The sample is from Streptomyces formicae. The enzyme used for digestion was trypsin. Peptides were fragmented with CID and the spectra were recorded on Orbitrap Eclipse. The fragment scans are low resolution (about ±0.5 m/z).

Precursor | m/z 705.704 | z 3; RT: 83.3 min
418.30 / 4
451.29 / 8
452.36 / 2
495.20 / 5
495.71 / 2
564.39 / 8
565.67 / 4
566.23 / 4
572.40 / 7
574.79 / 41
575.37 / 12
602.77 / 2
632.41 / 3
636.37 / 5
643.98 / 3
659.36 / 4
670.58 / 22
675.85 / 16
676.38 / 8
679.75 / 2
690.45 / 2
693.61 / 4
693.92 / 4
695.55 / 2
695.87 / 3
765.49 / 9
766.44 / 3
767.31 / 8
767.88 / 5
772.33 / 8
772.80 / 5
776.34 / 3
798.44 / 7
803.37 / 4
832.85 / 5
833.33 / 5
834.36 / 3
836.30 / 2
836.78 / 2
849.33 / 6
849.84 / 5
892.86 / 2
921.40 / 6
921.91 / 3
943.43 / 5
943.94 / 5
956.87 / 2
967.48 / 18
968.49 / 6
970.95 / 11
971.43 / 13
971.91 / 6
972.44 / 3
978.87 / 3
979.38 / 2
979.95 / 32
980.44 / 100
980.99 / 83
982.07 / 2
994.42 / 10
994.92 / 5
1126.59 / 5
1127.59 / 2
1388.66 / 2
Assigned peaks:
b1 418.30
y5 572.40
b9²⁺ 602.77
y12²⁺ 632.41
b3 636.37
b10²⁺ 659.36
y13²⁺ 675.85
b4 765.49
b4 M+1 766.44
y15-H2O²⁺ or y15-NH3²⁺ 767.31
b12²⁺ 772.33
y7 798.44
y16²⁺ 849.33
b16²⁺ 970.95
y11 1126.59
y11 M+1 1127.59
Best hit: (tmtpro)-LFAESDASGLPEQIGVR, carrying a sodium ion in place of a proton (+21.982 Da) at an undetermined site (prob. 40%); alternatively anything else (prob. 60%)